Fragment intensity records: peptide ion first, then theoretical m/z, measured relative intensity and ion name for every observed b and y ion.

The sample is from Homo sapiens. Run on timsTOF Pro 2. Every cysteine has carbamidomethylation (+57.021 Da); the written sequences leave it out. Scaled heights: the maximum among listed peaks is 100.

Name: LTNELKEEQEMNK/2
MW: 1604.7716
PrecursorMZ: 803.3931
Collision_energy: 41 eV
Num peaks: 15
261.156 38 y_2
329.182 100 b_3
392.196 42 y_3
458.225 63 b_4
521.239 55 y_4
571.309 48 b_5
699.404 32 b_6
778.340 51 y_6
828.446 35 b_7
907.383 47 y_7
1035.478 10 y_8
1148.562 88 y_9
1214.590 25 b_10
1345.630 47 b_11
1459.673 30 b_12

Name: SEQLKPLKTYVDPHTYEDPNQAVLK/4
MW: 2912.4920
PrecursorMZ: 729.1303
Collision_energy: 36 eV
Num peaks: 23
345.140 67 b_3
359.265 80 y_3
385.232 58 y_7^2
513.303 89 b_9^2
558.361 23 y_5
672.404 24 y_6
701.882 100 b_12^2
707.852 77 y_12^2
756.378 57 y_13^2
769.457 46 y_7
796.456 67 b_7
813.892 52 y_14^2
863.426 77 y_15^2
884.484 73 y_8
924.551 35 b_8
995.481 27 y_17^2
1013.526 40 y_9
1015.515 39 b_17^2
1073.029 53 b_18^2
1176.589 32 y_10
1178.576 27 b_20^2
1277.637 36 y_11
1511.749 25 y_13

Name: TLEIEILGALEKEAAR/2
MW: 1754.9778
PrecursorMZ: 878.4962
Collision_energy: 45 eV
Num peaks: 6
457.266 71 b_4
699.392 100 b_6
812.476 31 b_7
887.495 55 y_8
944.516 47 y_9
1057.600 50 y_10

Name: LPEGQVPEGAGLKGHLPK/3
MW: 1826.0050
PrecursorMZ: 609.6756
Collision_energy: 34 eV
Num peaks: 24
211.144 100 b_2
244.166 10 y_2
340.187 87 b_3
397.208 92 b_4
489.298 20 y_10^2
525.267 80 b_5
551.330 94 y_5
602.346 85 y_12^2
624.335 87 b_6
651.880 55 y_13^2
679.425 52 y_6
735.889 33 b_15^2
744.420 64 y_15^2
792.431 65 b_16^2
808.941 84 y_16^2
849.531 50 y_8
850.430 62 b_8
857.468 64 y_17^2
907.452 29 b_9
920.568 43 y_9
977.589 24 y_10
978.489 46 b_10
1106.632 26 y_11
1203.684 57 y_12

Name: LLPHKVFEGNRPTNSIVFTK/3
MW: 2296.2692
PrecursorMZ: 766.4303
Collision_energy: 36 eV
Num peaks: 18
227.175 89 b_2
395.229 51 y_3
461.287 86 b_4
494.297 84 y_4
589.382 89 b_5
638.854 75 y_11^2
646.367 85 b_11^2
667.365 100 y_12^2
688.450 32 b_6
731.886 71 y_13^2
805.420 72 y_14^2
845.955 42 b_15^2
854.954 69 y_15^2
902.497 85 b_16^2
952.031 41 b_17^2
1006.557 49 y_9
1025.565 67 b_18^2
1036.058 41 y_18^2

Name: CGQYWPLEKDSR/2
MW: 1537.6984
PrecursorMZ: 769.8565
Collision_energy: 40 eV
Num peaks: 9
346.118 57 b_3
505.273 37 y_4
634.315 69 y_5
695.261 46 b_5
747.400 55 y_6
844.452 100 y_7
1030.532 30 y_8
1277.562 63 b_10
1364.594 39 b_11